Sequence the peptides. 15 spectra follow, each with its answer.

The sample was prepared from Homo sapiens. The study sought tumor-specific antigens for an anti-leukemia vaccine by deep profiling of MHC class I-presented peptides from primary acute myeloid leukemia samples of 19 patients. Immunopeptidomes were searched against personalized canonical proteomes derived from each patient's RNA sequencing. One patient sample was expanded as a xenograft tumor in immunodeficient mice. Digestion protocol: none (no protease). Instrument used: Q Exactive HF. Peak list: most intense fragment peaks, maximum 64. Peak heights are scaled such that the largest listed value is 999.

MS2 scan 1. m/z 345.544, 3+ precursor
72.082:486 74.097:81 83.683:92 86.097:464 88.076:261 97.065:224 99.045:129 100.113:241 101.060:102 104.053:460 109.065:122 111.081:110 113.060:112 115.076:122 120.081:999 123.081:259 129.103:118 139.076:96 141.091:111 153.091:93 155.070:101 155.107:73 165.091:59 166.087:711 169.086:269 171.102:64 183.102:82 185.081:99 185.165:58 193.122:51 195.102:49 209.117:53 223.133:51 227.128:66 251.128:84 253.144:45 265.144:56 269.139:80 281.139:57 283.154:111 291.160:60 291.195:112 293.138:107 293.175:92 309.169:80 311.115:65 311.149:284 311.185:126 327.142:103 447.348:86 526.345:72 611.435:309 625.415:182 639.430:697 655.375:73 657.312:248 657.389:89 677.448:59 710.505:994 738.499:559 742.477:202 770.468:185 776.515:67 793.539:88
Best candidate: KRLGALVMF - 98%
Cleavages seen: 4 of 8 | Neutral mass: 1033.610 Da
Matched peaks: [(166.087, "y1 +F"), (526.345, "b5"), (639.430, "b6 +L"), (738.499, "b7 +V"), (611.435, "a6"), (710.505, "a7"), (72.082, "V immonium"), (86.097, "L/I immonium"), (104.053, "M immonium"), (120.081, "F immonium")]

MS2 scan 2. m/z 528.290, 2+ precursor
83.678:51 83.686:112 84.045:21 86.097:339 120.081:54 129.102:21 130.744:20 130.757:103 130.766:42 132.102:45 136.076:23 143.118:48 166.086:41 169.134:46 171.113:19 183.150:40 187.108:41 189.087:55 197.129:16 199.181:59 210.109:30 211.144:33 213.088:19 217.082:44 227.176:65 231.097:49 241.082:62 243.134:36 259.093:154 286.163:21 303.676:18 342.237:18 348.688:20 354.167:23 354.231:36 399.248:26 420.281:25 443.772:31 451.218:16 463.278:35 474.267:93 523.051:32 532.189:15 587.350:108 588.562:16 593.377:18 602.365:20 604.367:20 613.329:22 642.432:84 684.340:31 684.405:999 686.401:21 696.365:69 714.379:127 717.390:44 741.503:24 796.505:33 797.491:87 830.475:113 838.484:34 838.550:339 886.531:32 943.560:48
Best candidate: EELPLGREL - 99%
Cleavages seen: 5 of 8 | Neutral mass: 1054.565 Da
Matched peaks: [(132.102, "y1 +L"), (474.267, "y4 +GRE"), (587.350, "y5 +L"), (684.405, "y6 +P"), (797.491, "y7 +L"), (399.248, "y7^2+"), (259.093, "b2 +EE"), (243.134, "y2-H2O"), (241.082, "b2-H2O"), (354.167, "b3-H2O"), (451.218, "b4-H2O"), (231.097, "a2"), (143.118, "int(LG-CO)"), (171.113, "int(LG)"), (183.150, "int(LP-CO)"), (211.144, "int(LP)"), (84.045, "E-H2O immonium"), (86.097, "L/I immonium")]

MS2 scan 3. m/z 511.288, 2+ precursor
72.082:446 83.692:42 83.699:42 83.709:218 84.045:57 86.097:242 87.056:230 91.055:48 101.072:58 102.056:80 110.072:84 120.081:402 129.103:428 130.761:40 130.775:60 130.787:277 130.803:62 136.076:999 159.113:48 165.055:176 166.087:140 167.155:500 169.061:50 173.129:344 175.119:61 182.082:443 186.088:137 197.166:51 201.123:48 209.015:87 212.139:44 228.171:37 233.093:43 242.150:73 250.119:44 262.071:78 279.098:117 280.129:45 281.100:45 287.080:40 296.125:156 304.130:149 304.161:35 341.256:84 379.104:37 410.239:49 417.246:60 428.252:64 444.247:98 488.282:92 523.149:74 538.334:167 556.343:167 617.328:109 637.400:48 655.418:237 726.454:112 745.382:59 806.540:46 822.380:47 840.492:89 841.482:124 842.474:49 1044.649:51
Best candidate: KVIQSVANY - 99%
Cleavages seen: 6 of 8 | Neutral mass: 1020.561 Da
Matched peaks: [(182.082, "y1 +Y"), (296.125, "y2 +N"), (228.171, "b2 +KV"), (341.256, "b3 +I"), (556.343, "b5 +QS"), (655.418, "b6 +V"), (726.454, "b7 +A"), (840.492, "b8 +N"), (279.098, "y2-NH3"), (538.334, "b5-H2O"), (637.400, "b6-H2O"), (428.252, "int(VIQS)"), (72.082, "V immonium"), (84.045, "Q-NH3 immonium"), (86.097, "L/I immonium"), (87.056, "N immonium"), (101.072, "Q immonium"), (136.076, "Y immonium")]

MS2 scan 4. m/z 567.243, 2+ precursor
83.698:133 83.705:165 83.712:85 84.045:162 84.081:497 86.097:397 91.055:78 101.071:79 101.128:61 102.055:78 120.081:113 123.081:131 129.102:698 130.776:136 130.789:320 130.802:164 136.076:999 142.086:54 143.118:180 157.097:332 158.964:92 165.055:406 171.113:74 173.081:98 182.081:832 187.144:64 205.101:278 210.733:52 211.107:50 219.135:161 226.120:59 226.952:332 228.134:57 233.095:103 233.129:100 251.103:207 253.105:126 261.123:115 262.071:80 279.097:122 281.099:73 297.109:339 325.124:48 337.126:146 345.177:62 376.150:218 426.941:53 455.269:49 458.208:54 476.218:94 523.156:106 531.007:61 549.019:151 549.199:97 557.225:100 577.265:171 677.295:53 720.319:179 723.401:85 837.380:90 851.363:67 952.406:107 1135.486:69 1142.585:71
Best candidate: TMKDTPYDY - 99%
Cleavages seen: 5 of 8 | Neutral mass: 1132.471 Da
Matched peaks: [(182.081, "y1 +Y"), (297.109, "y2 +D"), (557.225, "y4 +PY"), (233.095, "b2 +TM"), (476.218, "b4 +KD"), (577.265, "b5 +T"), (837.380, "b7 +PY"), (952.406, "b8 +D"), (279.097, "y2-H2O"), (458.208, "b4-H2O"), (205.101, "a2"), (345.177, "int(KDT)"), (376.150, "int(PYD)"), (84.081, "K-NH3 immonium"), (136.076, "Y immonium")]

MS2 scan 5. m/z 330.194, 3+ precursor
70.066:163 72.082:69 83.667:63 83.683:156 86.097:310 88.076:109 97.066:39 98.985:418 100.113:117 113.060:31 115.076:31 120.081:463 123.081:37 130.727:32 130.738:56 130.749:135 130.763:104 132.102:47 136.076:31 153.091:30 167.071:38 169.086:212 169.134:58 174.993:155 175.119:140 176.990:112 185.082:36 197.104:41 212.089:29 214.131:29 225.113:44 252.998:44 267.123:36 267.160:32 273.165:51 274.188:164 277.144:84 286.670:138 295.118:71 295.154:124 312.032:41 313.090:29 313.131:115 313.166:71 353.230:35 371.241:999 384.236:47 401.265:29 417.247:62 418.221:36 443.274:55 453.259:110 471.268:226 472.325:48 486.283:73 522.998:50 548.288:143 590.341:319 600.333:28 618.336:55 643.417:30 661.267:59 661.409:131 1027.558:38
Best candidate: GRLGSFPVR - 99%
Cleavages seen: 6 of 8 | Neutral mass: 987.560 Da
Matched peaks: [(175.119, "y1 +R"), (274.188, "y2 +V"), (371.241, "y3 +P"), (214.131, "b2 +GR"), (384.236, "b4 +LG"), (471.268, "b5 +S"), (618.336, "b6 +F"), (353.230, "y3-H2O"), (197.104, "b2-NH3"), (453.259, "b5-H2O"), (443.274, "a5"), (590.341, "a6"), (70.066, "P immonium"), (72.082, "V immonium"), (86.097, "L/I immonium"), (120.081, "F immonium")]

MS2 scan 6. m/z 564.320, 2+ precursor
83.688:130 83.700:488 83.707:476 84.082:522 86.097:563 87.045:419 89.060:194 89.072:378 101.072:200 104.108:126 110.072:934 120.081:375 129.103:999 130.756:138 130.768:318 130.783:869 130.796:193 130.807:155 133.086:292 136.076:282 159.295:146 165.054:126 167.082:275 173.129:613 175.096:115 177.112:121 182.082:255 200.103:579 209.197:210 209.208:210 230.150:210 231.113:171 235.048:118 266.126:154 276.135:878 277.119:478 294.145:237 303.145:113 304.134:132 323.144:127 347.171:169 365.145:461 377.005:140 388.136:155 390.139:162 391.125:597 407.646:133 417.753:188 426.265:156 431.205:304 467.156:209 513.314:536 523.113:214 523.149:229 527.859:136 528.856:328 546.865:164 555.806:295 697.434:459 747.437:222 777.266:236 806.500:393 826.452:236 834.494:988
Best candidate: RIKDLAHQF - 90%
Cleavages seen: 3 of 8 | Neutral mass: 1126.625 Da
Matched peaks: [(294.145, "y2 +QF"), (431.205, "y3 +H"), (513.314, "b4"), (697.434, "b6 +LA"), (834.494, "b7 +H"), (417.753, "b7^2+"), (276.135, "y2-H2O"), (277.119, "y2-NH3"), (806.500, "a7"), (555.806, "p-NH3^2+"), (84.082, "K-NH3 immonium"), (86.097, "L/I immonium"), (101.072, "Q immonium"), (110.072, "H immonium"), (120.081, "F immonium")]

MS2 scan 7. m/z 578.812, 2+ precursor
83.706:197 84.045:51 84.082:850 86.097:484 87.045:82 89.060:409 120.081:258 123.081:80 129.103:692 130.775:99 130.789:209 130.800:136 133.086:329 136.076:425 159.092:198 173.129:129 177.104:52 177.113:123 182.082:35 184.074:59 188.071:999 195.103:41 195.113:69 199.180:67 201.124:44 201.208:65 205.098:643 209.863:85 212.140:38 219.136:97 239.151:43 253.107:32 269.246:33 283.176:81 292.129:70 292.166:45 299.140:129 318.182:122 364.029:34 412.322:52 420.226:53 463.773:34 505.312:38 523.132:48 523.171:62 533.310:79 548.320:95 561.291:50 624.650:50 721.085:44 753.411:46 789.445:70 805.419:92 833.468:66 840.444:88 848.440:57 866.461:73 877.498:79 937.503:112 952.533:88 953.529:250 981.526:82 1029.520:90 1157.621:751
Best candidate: KYQKGFSLW - 99%
Cleavages seen: 5 of 8 | Neutral mass: 1155.609 Da
Matched peaks: [(205.098, "y1 +W"), (318.182, "y2 +L"), (292.166, "b2 +KY"), (420.226, "b3 +Q"), (548.320, "b4 +K"), (952.533, "b8"), (848.440, "y7-NH3"), (292.129, "int(GFS)"), (84.045, "Q-NH3 immonium"), (84.082, "K-NH3 immonium"), (86.097, "L/I immonium"), (120.081, "F immonium"), (136.076, "Y immonium"), (159.092, "W immonium")]

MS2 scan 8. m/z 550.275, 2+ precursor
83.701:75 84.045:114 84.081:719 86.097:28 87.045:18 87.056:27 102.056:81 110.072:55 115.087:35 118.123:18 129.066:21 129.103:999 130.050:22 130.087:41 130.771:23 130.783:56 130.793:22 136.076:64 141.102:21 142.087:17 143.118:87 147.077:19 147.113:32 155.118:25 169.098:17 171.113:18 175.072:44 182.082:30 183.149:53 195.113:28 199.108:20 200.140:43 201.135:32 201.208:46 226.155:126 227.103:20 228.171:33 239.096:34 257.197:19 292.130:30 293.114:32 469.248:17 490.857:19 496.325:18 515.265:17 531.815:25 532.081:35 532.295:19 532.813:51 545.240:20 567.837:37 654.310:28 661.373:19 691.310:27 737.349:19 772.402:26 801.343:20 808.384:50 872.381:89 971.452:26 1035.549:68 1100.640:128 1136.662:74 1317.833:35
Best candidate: KVAM[Oxidation]SKEQY - 90%
Cleavages seen: 6 of 8 | Neutral mass: 1098.535 Da
Matched peaks: [(182.082, "y1 +Y"), (654.310, "y5"), (801.343, "y6 +M[Oxidation]"), (872.381, "y7 +A"), (971.452, "y8 +V"), (228.171, "b2 +KV"), (661.373, "b6"), (292.130, "y2-H2O"), (293.114, "y2-NH3"), (737.349, "y6-CH4SO"), (808.384, "y7-CH4SO"), (515.265, "b5-H2O"), (772.402, "b7-H2O"), (84.045, "E-H2O immonium"), (84.081, "K-NH3 immonium"), (102.056, "E immonium"), (136.076, "Y immonium")]

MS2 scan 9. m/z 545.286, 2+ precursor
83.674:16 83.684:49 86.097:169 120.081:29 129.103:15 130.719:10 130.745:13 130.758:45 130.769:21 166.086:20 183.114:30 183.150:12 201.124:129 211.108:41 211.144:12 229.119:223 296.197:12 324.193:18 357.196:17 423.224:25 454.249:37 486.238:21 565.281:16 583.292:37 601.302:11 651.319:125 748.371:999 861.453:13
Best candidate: EVIPPMKEF - 99%
Cleavages seen: 5 of 8 | Neutral mass: 1088.557 Da
Matched peaks: [(166.086, "y1 +F"), (423.224, "y3 +KE"), (651.319, "y5 +PM"), (748.371, "y6 +P"), (861.453, "y7 +I"), (229.119, "b2 +EV"), (211.108, "b2-H2O"), (324.193, "b3-H2O"), (201.124, "a2"), (183.150, "int(IP-CO)"), (211.144, "int(IP)"), (357.196, "int(PMK)"), (454.249, "int(PPMK)"), (486.238, "int(PMKE)"), (583.292, "int(PPMKE)"), (86.097, "L/I immonium"), (120.081, "F immonium")]

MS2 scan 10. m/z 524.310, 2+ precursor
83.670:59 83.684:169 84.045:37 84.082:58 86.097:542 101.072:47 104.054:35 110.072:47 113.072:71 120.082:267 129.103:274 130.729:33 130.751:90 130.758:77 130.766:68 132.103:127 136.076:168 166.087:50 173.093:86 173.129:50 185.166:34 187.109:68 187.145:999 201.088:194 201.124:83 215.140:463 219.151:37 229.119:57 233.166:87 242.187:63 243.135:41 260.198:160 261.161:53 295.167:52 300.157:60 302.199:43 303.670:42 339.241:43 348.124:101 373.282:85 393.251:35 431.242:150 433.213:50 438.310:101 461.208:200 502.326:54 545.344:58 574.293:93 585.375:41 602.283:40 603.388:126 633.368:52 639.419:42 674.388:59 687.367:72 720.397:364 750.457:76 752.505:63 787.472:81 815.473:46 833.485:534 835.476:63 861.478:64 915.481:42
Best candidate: TLLSMEIKL - 99%
Cleavages seen: 7 of 8 | Neutral mass: 1046.605 Da
Matched peaks: [(132.103, "y1 +L"), (260.198, "y2 +K"), (373.282, "y3 +I"), (502.326, "y4 +E"), (633.368, "y5 +M"), (720.397, "y6 +S"), (833.485, "y7 +L"), (215.140, "b2 +TL"), (242.187, "y2-H2O"), (815.473, "y7-H2O"), (187.145, "a2"), (173.129, "int(LS-CO)"), (201.124, "int(LS)"), (243.135, "int(EI)"), (348.124, "int(SME)"), (461.208, "int(LSME)"), (84.045, "E-H2O immonium"), (84.082, "K-NH3 immonium"), (86.097, "L/I immonium"), (104.054, "M immonium")]

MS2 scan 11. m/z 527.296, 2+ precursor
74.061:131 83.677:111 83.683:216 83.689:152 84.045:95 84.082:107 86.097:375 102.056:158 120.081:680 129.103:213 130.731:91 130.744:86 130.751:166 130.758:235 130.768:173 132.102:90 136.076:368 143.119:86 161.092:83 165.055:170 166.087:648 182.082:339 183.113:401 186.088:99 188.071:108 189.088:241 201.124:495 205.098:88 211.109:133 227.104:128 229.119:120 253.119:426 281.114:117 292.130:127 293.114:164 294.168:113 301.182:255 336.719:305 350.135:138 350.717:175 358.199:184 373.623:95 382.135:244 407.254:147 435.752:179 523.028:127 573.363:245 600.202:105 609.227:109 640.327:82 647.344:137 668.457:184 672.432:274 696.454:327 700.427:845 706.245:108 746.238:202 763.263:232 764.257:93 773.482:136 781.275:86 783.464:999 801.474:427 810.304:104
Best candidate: HRLPPVTSF - 99%
Cleavages seen: 6 of 8 | Neutral mass: 1052.577 Da
Matched peaks: [(166.087, "y1 +F"), (253.119, "y2 +S"), (647.344, "y6"), (294.168, "b2 +HR"), (407.254, "b3 +L"), (301.182, "b5^2+ +PP"), (700.427, "b6 +V"), (350.717, "b6^2+"), (801.474, "b7 +T"), (783.464, "b7-H2O"), (435.752, "b8-H2O^2+"), (672.432, "a6"), (773.482, "a7"), (74.061, "T immonium"), (86.097, "L/I immonium"), (120.081, "F immonium")]

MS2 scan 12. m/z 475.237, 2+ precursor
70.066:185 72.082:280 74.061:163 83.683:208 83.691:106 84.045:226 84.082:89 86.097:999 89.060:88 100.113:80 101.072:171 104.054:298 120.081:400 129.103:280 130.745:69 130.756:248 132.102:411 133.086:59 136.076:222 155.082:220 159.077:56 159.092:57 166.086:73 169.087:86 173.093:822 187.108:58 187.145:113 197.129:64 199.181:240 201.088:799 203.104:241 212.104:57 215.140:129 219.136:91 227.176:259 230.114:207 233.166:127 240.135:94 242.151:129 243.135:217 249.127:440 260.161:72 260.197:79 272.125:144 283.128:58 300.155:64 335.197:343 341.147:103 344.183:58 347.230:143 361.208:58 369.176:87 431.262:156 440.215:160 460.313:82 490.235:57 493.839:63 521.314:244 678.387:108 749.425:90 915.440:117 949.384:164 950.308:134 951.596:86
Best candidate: AEASVMTQL - 99%
Cleavages seen: 5 of 8 | Neutral mass: 948.459 Da
Matched peaks: [(132.102, "y1 +L"), (260.161, "y2 +Q"), (361.208, "y3 +T"), (201.088, "b2 +AE"), (272.125, "b3 +A"), (242.151, "y2-H2O"), (243.135, "y2-NH3"), (344.183, "y3-NH3"), (341.147, "b4-H2O"), (440.215, "b5-H2O"), (173.093, "a2"), (72.082, "V immonium"), (74.061, "T immonium"), (84.045, "E-H2O immonium"), (86.097, "L/I immonium"), (101.072, "Q immonium"), (104.054, "M immonium")]

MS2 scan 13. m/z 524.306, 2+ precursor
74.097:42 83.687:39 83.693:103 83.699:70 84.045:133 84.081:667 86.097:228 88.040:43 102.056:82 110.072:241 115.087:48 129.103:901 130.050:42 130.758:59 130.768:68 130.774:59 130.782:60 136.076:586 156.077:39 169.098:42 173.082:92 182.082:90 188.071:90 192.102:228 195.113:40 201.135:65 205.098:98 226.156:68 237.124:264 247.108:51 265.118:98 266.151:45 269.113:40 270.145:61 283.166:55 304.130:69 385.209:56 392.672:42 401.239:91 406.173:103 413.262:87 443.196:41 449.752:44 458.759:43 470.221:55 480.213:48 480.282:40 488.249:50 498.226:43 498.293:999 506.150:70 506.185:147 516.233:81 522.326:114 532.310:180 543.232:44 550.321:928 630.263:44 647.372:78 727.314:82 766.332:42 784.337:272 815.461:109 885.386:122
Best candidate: RQKHPPATL - 99%
Cleavages seen: 5 of 8 | Neutral mass: 1046.597 Da
Matched peaks: [(401.239, "y4"), (498.293, "y5 +P"), (413.262, "b3 +RQK"), (550.321, "b4 +H"), (647.372, "b5 +P"), (815.461, "b7 +PA"), (458.759, "b8^2+ +T"), (480.282, "y5-H2O"), (532.310, "b4-H2O"), (449.752, "b8-H2O^2+"), (522.326, "a4"), (266.151, "int(PPA)"), (270.145, "int(PAT)"), (84.045, "Q-NH3 immonium"), (84.081, "K-NH3 immonium"), (86.097, "L/I immonium"), (110.072, "H immonium")]

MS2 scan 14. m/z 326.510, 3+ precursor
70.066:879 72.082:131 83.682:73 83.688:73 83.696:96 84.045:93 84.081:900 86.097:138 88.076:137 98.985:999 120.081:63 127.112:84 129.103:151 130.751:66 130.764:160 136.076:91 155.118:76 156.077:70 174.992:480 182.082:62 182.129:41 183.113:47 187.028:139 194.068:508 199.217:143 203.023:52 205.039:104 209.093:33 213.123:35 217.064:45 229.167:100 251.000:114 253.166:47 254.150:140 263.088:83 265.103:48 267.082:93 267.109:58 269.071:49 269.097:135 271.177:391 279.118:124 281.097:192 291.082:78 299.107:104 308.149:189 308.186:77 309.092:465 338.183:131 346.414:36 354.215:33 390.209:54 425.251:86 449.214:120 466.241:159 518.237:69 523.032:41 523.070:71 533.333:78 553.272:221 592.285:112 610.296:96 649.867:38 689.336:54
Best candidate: KAAPGSQRY - 99%
Cleavages seen: 6 of 8 | Neutral mass: 976.508 Da
Matched peaks: [(182.082, "y1 +Y"), (338.183, "y2 +R"), (466.241, "y3 +Q"), (553.272, "y4 +S"), (610.296, "y5 +G"), (271.177, "b3 +KAA"), (425.251, "b5 +PG"), (449.214, "y3-NH3"), (592.285, "y5-H2O"), (689.336, "y6-H2O"), (182.129, "b2-H2O"), (183.113, "b2-NH3"), (253.166, "b3-H2O"), (254.150, "b3-NH3"), (390.209, "b8-NH3^2+"), (70.066, "P immonium"), (84.045, "Q-NH3 immonium"), (84.081, "K-NH3 immonium"), (136.076, "Y immonium")]

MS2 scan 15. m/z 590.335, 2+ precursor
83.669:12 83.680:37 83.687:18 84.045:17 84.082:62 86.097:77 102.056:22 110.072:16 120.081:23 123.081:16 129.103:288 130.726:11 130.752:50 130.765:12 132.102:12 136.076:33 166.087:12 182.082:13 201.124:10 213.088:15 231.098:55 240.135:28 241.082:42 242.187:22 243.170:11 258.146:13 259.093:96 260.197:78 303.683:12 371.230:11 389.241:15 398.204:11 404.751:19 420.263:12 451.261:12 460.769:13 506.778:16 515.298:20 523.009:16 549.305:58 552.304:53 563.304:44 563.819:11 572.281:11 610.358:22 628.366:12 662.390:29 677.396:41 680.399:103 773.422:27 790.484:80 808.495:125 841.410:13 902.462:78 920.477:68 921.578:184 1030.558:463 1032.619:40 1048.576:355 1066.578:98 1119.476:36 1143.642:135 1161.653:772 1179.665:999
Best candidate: EEIKKYEKL - 99%
Cleavages seen: 7 of 8 | Neutral mass: 1178.655 Da
Matched peaks: [(132.102, "y1 +L"), (260.197, "y2 +K"), (389.241, "y3 +E"), (552.304, "y4 +Y"), (680.399, "y5 +K"), (808.495, "y6 +K"), (404.751, "y6^2+"), (921.578, "y7 +I"), (259.093, "b2 +EE"), (628.366, "b5 +IKK"), (920.477, "b7 +YE"), (1048.576, "b8 +K"), (242.187, "y2-H2O"), (243.170, "y2-NH3"), (371.230, "y3-H2O"), (662.390, "y5-H2O"), (790.484, "y6-H2O"), (1032.619, "y8-H2O"), (241.082, "b2-H2O"), (610.358, "b5-H2O"), (773.422, "b6-H2O"), (902.462, "b7-H2O"), (1030.558, "b8-H2O"), (102.056, "a1"), (231.098, "a2"), (1179.665, "p"), (240.135, "int(EK-H2O)"), (258.146, "int(EK)"), (420.263, "int(KKY)"), (549.305, "int(KKYE)"), (84.045, "E-H2O immonium"), (84.082, "K-NH3 immonium"), (86.097, "L/I immonium"), (136.076, "Y immonium")]